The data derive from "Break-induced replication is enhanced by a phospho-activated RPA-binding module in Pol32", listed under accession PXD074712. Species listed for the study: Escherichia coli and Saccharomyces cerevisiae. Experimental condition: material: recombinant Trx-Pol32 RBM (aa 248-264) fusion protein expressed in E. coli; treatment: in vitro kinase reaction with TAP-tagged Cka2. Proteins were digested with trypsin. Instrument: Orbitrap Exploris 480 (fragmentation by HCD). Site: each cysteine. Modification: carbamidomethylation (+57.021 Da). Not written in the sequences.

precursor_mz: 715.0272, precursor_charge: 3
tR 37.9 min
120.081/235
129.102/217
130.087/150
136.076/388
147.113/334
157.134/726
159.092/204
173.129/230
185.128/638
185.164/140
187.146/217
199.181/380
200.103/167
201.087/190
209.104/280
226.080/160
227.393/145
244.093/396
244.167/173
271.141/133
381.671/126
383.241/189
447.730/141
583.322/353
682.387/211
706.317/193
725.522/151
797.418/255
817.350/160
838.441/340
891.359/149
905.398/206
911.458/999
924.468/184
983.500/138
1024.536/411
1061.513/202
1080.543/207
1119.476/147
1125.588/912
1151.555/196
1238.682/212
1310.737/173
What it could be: {"IAENYDQALTINDVAEHVK": "99%"}
Modifications: none; Elemental formula: C93H147N25O33; Calculated monoisotopic mass: 2142.0593 Da; Precursor mass error: +0.2 ppm; Share of listed intensity explained: 63%; Backbone bonds with an ion: 11 of 18; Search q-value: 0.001; From protein: Melibiose operon regulatory protein (melR, P0ACH8); Residues: 200-218; Order not shown by the fragments: I1-A2, E3-D6, Q7-A8, A15-E16, H17-V18
Assignments: y8 (911.458), y10 (1125.588), a2 (157.134), b2 (185.128), y9 (1024.536), internal EN (244.093), immonium Y (136.076), y5 (583.322), y1 (147.113), y7 (797.418), y1-H2O (129.102), y11 (1238.682), y6 (682.387), b8 (905.398), b6 (706.317), internal AE (201.087), y3 (383.241), internal QA (200.103), internal EN-H2O (226.080), b7-NH3 (817.350), y1-NH3 (130.087)